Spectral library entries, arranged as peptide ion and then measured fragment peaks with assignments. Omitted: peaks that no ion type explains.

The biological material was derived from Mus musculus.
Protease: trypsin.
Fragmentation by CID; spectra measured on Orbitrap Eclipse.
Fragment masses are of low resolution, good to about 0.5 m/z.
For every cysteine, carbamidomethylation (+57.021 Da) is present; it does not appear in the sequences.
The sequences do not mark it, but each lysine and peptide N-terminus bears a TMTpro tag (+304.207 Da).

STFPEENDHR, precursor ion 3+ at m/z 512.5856
312.2 16 y2
326.8 4 y5-H2O^2
335.7 2 y5^2
392.3 2 b1
427.2 3 y3
440.0 15 y7-H2O^2 or y7-NH3^2
448.8 100 y7^2
475.3 9 b2-H2O
493.4 29 b2
506.6 3 parent-H2O^3
541.4 10 y4
640.4 86 b3
641.5 10 b3 13C
670.3 14 y5
671.4 3 y5 13C
681.3 3 b9^2
799.3 8 y6
800.5 3 y6 13C
866.5 5 b5
879.3 2 y7-NH3
896.3 24 y7
897.3 5 y7 13C
1224.6 1 b8
Confidence in the match: 99%